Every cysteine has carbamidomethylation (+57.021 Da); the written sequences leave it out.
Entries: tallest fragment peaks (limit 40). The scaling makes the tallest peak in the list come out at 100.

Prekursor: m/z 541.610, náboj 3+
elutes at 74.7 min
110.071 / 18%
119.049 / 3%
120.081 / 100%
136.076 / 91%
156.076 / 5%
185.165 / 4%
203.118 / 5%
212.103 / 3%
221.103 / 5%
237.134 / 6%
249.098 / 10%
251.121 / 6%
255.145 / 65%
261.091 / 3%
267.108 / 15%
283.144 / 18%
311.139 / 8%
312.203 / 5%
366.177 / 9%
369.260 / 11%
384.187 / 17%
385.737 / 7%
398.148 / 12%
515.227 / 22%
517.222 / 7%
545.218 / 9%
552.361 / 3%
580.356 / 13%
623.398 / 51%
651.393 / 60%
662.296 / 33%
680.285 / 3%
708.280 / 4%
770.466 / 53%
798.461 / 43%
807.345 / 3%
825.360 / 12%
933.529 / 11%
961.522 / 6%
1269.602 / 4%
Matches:
1) VLRPGGAFYFMEHV - 0.99
Elemental formula: C77H111N19O18S; Explained intensity: 93%; Cleavages seen: 8 of 13; Species: Homo sapiens; Observed mass: 1621.808 Da
Identified fragments: 120.081 immonium F; 136.076 immonium Y; 255.145 y2; 651.393 b7; 770.466 a8; 623.398 a7; 798.461 b8; 662.296 y5; 515.227 y4; 283.144 internal FY-CO; 110.071 immonium H; 384.187 y3; 267.108 internal EH; 580.356 b6; 398.148 internal MEH; 825.360 y6; 369.260 b3; 933.529 a9; 249.098 internal EH-H2O; 545.218 internal FMEH; 366.177 y3-H2O; 311.139 internal FY; 961.522 b9; 237.134 y2-H2O; 185.165 a2; 552.361 a6; 807.345 y6-H2O; 261.091 internal ME; 212.103 internal PGG

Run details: The sample comes from Homo sapiens. Recorded for this sample: clinical group: histologically normal; time: adult; material: B cells; extract: basic reversed-phase peptide fractionation; method: basic reversed-phase fractionation, LTQ Orbitrap Elite; fraction: 05. The spectra were recorded with HCD fragmentation.